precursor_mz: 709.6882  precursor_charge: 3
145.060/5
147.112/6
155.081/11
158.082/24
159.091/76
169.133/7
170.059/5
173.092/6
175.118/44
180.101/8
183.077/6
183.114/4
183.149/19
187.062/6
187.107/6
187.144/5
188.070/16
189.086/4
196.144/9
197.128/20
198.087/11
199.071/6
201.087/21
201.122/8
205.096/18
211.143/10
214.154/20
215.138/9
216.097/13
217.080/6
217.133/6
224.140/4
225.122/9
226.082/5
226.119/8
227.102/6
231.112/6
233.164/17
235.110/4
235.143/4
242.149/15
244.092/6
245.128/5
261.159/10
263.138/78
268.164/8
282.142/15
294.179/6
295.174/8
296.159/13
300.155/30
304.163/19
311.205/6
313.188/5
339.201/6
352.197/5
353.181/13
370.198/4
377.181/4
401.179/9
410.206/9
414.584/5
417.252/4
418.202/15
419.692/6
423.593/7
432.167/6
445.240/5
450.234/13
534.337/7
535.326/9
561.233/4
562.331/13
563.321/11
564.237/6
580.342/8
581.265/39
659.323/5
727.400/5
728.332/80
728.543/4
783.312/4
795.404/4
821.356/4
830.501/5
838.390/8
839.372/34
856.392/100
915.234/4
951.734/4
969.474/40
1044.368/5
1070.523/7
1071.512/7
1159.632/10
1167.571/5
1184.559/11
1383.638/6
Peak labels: [(155.08, "internal GP"), (175.12, "y1"), (183.15, "internal PL-28"), (187.14, "internal TL-28"), (189.09, "internal SE-28"), (197.13, "internal TL-18"), (198.09, "internal NT-18"), (199.07, "internal SE-18"), (211.14, "internal PL"), (214.15, "a2"), (215.14, "internal TL"), (216.10, "internal NT"), (217.08, "internal SE"), (224.14, "b2-18"), (225.12, "b2-17"), (226.08, "internal EN-18"), (226.12, "internal AGP"), (233.16, "internal LF-28"), (242.15, "b2"), (244.09, "internal EN"), (261.16, "internal LF"), (268.16, "internal GPL"), (295.17, "b3-18"), (296.16, "b3-17"), (304.16, "y2"), (313.19, "b3"), (339.20, "internal LAGP"), (352.20, "b4-18"), (353.18, "b4-17"), (401.18, "y3-17"), (418.20, "y3"), (419.69, "y6-18^2+"), (432.17, "internal SENT"), (445.24, "internal PLFS"), (450.23, "b5-17"), (562.33, "b6-18"), (563.32, "b6-17"), (564.24, "y4-17"), (580.34, "b6"), (581.27, "y4"), (728.33, "y5"), (856.39, "y6"), (969.47, "y7"), (1070.52, "y8"), (1184.56, "y9")]
First choice: QLAGPLFSENTLQFYNER, near certain
Modifications: none
Molecular formula: C96H143N25O30
Explained intensity: 55%
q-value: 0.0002
Residues whose order the peaks leave open: Q1-L2, G4-L6, F7-E9

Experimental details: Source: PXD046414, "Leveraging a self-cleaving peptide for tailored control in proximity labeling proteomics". The sample comes from Homo sapiens. The sample: material: cells; extract: streptavidin pull-down of biotinylated proteins. The protease used was trypsin. Which instrument? Q Exactive HF. Peaks come from MaxQuant's processed lists, in which most multiply charged fragments are given as 1+.